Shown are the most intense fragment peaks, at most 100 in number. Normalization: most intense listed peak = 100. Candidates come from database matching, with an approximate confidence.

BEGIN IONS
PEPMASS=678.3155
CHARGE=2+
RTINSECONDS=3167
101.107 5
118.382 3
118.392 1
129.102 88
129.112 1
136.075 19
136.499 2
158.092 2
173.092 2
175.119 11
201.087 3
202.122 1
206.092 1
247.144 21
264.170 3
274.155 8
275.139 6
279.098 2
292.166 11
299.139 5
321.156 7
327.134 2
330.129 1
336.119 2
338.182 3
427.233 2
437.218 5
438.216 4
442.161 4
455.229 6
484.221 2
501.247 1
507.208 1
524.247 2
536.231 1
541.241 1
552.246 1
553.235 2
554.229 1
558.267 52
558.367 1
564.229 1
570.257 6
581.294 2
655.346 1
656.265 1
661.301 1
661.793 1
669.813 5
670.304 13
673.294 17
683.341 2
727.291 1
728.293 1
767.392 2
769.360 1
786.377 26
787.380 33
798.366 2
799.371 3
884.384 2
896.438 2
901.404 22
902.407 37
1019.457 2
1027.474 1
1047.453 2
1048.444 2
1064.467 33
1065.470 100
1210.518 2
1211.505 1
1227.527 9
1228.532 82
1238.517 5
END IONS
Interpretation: KYYDIDGYYR [0.99]
Modifications: none | Precursor mass error: -2.2 ppm | Cleavages seen: 9 of 9 | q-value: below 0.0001
Marked peaks: y1 +R = 175.119 | y2 +Y = 338.182 | y3 +Y = 501.247 | y4 +G = 558.267 | y5 +D = 673.294 | y6 +I = 786.377 | y7 +D = 901.404 | y8 +Y = 1064.467 | y9 +Y = 1227.527 | b2 +KY = 292.166 | b3 +Y = 455.229 | b4 +D = 570.257 | b5 +I = 683.341 | b6 +D = 798.366 | y1-NH3 = 158.092 | y2-NH3 = 321.156 | y3-NH3 = 484.221 | y4-NH3 = 541.241 | y5-NH3 = 656.265 | y7-NH3 = 884.384 | b2-H2O = 274.155 | b2-NH3 = 275.139 | b3-H2O = 437.218 | b4-H2O = 552.246 | a1 = 101.107 | a2 = 264.170 | a3 = 427.233 | a5 = 655.346 | internal DGY = 336.119 | internal YYD = 442.161 | internal YDID = 507.208 | imm(R) = 129.112 | imm(Y) = 136.075

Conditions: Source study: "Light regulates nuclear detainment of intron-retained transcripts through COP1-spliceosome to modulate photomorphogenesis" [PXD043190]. The specimen is from Arabidopsis thaliana. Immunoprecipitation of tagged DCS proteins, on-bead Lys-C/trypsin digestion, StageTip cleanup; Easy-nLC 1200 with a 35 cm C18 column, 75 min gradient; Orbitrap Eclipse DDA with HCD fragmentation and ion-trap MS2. Conditions of this sample: genotype: DCS1 overexpression (YFP tag); treatment: immunoprecipitation bait DCS1 (YFP tag). Peptides were produced with trypsin as the protease. Dissociation method: HCD.